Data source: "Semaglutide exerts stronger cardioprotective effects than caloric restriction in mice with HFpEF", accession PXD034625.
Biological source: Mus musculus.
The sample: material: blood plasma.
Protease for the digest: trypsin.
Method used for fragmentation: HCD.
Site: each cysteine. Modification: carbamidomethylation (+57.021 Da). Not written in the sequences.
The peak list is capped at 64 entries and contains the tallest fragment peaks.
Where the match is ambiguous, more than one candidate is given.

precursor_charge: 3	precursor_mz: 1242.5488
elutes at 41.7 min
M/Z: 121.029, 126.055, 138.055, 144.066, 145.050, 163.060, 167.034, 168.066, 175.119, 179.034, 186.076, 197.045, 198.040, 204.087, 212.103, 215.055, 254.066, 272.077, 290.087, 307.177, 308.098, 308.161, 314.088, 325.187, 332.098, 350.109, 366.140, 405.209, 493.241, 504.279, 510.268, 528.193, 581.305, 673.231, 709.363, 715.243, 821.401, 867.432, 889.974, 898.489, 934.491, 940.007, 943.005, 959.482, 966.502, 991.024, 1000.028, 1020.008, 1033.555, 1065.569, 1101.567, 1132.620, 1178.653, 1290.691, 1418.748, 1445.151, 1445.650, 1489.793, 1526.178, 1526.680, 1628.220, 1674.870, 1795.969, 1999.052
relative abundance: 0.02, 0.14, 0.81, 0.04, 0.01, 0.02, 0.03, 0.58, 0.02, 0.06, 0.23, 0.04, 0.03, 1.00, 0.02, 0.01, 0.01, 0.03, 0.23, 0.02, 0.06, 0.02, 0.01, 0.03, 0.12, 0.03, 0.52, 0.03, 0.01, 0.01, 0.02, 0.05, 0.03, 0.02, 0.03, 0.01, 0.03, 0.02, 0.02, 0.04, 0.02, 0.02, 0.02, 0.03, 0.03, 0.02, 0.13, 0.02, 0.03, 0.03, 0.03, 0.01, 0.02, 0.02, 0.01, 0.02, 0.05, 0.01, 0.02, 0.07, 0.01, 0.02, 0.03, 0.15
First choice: NPLGQAQSAVVIN[+1929.6719]VTER (prob. 0.90)
Modifications: an N-glycan of composition HexNAc4Hex5NeuGc1 on N13
Theoretical neutral mass: 3724.6308 Da
Matched intensity: 80%
Taxon: Mus musculus
Residues whose order the peaks leave open: N1-P2, G4-Q5, S8-A9, T15-E16
Ions assigned:
| m/z | ion |
|---|---|
| 138.055 | HexNAc fragment |
| 144.066 | HexNAc fragment |
| 168.066 | HexNAc-2H2O |
| 175.119 | y1 |
| 186.076 | HexNAc-H2O |
| 204.087 | HexNAc |
| 212.103 | b2 |
| 290.087 | NeuGc-H2O |
| 307.177 | b3-H2O |
| 308.098 | NeuGc |
| 308.161 | b3-NH3 |
| 325.187 | b3 |
| 366.140 | HexHexNAc |
| 405.209 | y3 |
| 493.241 | b5-NH3 |
| 504.279 | y4 |
| 510.268 | b5 |
| 528.193 | Hex2HexNAc |
| 581.305 | b6 |
| 709.363 | b7 |
| 867.432 | b9 |
| 898.489 | Y0++ |
| 966.502 | b10 |
| 1000.028 | Y1++ |
| 1065.569 | b11 |
| 1101.567 | Y2++ |
| 1178.653 | b12 |
| 1795.969 | Y0 |
| 1999.052 | Y1 |